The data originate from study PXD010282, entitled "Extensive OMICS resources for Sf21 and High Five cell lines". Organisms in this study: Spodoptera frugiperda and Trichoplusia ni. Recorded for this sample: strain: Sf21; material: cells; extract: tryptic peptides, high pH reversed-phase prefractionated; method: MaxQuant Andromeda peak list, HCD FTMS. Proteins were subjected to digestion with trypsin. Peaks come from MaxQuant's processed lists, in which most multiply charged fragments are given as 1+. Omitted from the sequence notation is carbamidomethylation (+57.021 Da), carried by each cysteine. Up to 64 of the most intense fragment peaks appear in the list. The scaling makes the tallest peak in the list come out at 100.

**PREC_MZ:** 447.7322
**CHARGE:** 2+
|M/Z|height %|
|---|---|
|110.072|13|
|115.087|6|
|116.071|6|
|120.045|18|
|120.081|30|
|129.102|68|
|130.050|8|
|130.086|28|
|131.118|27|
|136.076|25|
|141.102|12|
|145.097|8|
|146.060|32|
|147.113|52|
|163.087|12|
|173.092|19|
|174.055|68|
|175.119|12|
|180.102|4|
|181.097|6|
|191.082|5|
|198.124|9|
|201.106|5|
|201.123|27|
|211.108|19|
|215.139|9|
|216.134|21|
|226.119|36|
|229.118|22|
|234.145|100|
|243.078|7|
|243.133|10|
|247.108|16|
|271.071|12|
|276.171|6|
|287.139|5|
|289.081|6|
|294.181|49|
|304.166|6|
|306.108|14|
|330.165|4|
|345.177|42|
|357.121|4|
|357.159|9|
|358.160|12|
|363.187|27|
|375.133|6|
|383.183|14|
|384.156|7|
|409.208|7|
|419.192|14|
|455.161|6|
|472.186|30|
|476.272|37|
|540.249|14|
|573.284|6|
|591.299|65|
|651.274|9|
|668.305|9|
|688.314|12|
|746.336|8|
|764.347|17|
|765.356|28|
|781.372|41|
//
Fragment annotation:
| m/z | ion |
|---|---|
| 129.102 | y1-H2O |
| 130.086 | y1-NH3 |
| 147.113 | y1 |
| 216.134 | y2-H2O |
| 234.145 | y2 |
| 276.171 | a2 |
| 304.166 | b2 |
| 330.165 | int LES |
| 345.177 | y3-H2O |
| 358.160 | int DLE |
| 363.187 | y3 |
| 419.192 | b3 |
| 476.272 | y4 |
| 573.284 | y5-H2O |
| 591.299 | y5 |
| 764.347 | y6-NH3 |
| 781.372 | y6 |
First choice: IW(kyn)DLESK, 90%
Calculated mass: 893.4494 Da; Matched intensity: 43%; Cleavages seen: 6 of 6; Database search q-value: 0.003; Protein: Small ribosomal subunit protein RACK1 (LOC118272196, A0A2H1WAA4); Position in protein: 258-264; Species: Spodoptera frugiperda; Precursor neutral mass: 893.450 Da; Stretches of unproven order: none